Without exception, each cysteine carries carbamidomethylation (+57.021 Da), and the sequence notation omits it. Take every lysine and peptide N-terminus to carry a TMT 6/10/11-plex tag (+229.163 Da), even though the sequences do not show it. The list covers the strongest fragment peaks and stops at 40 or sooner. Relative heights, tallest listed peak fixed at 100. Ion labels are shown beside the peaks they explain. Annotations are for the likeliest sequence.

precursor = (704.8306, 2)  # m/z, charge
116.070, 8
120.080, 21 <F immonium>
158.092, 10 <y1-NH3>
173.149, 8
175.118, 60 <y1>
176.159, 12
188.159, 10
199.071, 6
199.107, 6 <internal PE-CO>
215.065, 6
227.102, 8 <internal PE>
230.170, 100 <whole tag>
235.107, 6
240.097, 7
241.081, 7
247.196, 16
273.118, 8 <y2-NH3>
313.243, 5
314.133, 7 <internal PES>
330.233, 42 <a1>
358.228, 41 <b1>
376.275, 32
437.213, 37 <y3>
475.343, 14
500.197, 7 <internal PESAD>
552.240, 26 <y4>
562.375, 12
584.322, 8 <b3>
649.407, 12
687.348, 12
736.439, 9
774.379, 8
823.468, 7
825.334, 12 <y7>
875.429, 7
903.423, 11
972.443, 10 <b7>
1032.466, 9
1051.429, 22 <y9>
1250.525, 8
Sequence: QPESADDFDR
Reliability: secure
Runners-up: none
Chemical formula: C56[13C]4H90N15[15N]O23; Theoretical neutral mass: 1407.6469 Da; Explained intensity: 65%; Cleavages seen: 5 of 9; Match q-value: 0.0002; Source protein: Protein RRP5 homolog (PDCD11, Q14690); Residues: 1601-1610; Species: Homo sapiens; Measured neutral mass: 1407.647 Da

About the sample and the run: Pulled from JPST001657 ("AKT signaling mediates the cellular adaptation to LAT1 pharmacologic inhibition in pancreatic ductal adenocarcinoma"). Taxonomy: Homo sapiens. Sample conditions: strain: MIA PaCa-2; material: cells. The protease here was trypsin. Note that the instrument was Q Exactive.